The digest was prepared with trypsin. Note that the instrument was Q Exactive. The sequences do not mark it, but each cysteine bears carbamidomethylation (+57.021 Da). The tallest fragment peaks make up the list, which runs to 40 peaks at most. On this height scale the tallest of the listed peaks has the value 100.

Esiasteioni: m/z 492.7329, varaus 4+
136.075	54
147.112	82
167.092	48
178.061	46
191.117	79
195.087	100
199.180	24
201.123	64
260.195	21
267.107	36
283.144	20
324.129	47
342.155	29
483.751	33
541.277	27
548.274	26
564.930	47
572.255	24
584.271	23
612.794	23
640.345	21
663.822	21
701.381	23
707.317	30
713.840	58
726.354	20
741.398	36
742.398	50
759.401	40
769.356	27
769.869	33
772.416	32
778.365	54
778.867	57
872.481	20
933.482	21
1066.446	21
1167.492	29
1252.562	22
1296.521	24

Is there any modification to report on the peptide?
Modifications to report: none.

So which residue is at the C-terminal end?
K, lysine.

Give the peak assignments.
ion	m/z
y1	147.112
y2	260.195
y8++	483.751
y9++	548.274
y10++	612.794
y12++	713.840
y13++	778.365
y14+++	564.930
y4-NH3++	201.123
y13-H2O++	769.356
a2	191.117
internal GHE	324.129
internal FGH	342.155
imm. Y	136.075
y13++ iso1	778.867

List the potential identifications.
1. AFGHETTEEDRYNTGIK (confidence 99%)

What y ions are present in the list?
y1, y2, y8, y9, y10, y12, y13 and y14.